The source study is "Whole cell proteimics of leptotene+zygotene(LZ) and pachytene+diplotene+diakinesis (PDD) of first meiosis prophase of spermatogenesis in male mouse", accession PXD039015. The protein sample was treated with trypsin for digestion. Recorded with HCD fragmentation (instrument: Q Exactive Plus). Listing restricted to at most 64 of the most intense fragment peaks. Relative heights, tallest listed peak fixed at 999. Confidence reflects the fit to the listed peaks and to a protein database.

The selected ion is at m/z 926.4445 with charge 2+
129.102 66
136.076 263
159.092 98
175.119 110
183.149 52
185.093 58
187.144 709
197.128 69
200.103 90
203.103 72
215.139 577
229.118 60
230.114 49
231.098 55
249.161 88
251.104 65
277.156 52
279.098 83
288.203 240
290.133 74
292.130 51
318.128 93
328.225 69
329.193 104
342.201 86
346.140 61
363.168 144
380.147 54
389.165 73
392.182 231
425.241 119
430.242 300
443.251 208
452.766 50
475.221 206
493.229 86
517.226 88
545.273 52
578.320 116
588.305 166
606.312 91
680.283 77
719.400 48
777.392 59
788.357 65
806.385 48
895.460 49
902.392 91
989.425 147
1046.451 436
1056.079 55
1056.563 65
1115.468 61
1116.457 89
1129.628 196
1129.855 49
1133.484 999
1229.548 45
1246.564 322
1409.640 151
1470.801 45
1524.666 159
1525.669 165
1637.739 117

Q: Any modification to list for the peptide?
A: None.

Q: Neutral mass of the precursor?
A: 1850.874 Da, where the mass equals 2 times (m/z − 1.00728).

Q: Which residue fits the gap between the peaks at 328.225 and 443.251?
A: The difference is 115.026, which corresponds to aspartate (D), residue mass 115.027.

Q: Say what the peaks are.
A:
ion	m/z
imm Y	136.076
y1	175.119
a2	187.144
b2-H2O	197.128
b2	215.139
int. LD	229.118
int. YI-CO	249.161
int. DY-CO	251.104
int. YI	277.156
int. DY	279.098
b3	328.225
y3	329.193
int. ILD	342.201
int. LDY	392.182
b4-H2O	425.241
y4	430.242
b4	443.251
y5	545.273
a5	578.320
b5-H2O	588.305
b5	606.312
b6	719.400
y7	788.357
y8	902.392
y9	989.425
y10	1046.451
y11-H2O	1115.468
y11-NH3	1116.457
y11	1133.484
y12-NH3	1229.548
y12	1246.564
y13	1409.640
y14	1524.666
y14 M+1	1525.669
y15	1637.739

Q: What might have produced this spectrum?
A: TILDYISGSNNEDTGPR
ID confidence: confident, 99%
Other possibilities: none found